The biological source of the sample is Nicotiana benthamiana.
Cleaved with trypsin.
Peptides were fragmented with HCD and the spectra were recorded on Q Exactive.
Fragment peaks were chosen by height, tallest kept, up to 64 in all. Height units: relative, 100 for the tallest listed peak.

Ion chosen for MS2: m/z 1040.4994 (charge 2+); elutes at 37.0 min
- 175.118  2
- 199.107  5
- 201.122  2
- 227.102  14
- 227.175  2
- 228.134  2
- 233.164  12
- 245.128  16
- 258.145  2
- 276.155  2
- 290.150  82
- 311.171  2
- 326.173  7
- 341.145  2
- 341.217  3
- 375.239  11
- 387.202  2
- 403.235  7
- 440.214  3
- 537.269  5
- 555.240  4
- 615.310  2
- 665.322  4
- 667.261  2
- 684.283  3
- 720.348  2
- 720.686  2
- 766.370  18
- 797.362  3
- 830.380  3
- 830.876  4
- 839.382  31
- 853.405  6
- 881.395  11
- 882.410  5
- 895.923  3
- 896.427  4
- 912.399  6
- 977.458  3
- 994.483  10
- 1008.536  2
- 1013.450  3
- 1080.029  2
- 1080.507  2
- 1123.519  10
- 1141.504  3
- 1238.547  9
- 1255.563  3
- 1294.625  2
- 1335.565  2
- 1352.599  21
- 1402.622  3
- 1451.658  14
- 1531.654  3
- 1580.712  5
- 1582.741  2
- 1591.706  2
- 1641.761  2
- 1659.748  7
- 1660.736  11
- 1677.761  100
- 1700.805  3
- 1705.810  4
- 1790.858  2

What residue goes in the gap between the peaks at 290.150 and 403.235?
Gap 113.085: leucine or isoleucine (L/I), residue mass 113.084.

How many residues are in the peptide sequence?
18 residues long.

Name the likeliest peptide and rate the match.
  AAFIPEVNDELDTQNFEK (99%)

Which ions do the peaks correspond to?
1677.76 (y14), 290.15 (b3), 839.38 (y14 2+), 1352.60 (y11), 766.37 (y6), 1451.66 (y12), 227.10 (internal PE), 375.24 (a4), 881.40 (y7), 1660.74 (y14-NH3), 1123.52 (y9), 994.48 (y8), 1238.55 (y10), 1659.75 (y14-H2O), 403.24 (b4), 326.17 (internal PEV), 1580.71 (y13), 537.27 (y4), 199.11 (internal PE-CO), 555.24 (internal PEVND), 830.88 (y14-NH3 2+), 896.43 (y15 2+ 13C), 665.32 (y5), 977.46 (y8-NH3), 895.92 (y15 2+), 830.38 (y14-H2O 2+), 684.28 (internal PEVNDE), 440.21 (internal PEVN), 258.15 (y2-H2O), 1335.57 (y11-NH3), 276.16 (y2), 1790.86 (y15)

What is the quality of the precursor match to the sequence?
The mass error is +2.2 ppm, as the calculated m/z is 1040.4971.

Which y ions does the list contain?
y2, y4, y5, y6, y7, y8, y9, y10, y11, y12, y13, y14 and y15.

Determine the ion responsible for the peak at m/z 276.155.
The peak at m/z 276.155 belongs to y2, i.e. the last 2 residues (EK), charge 1+.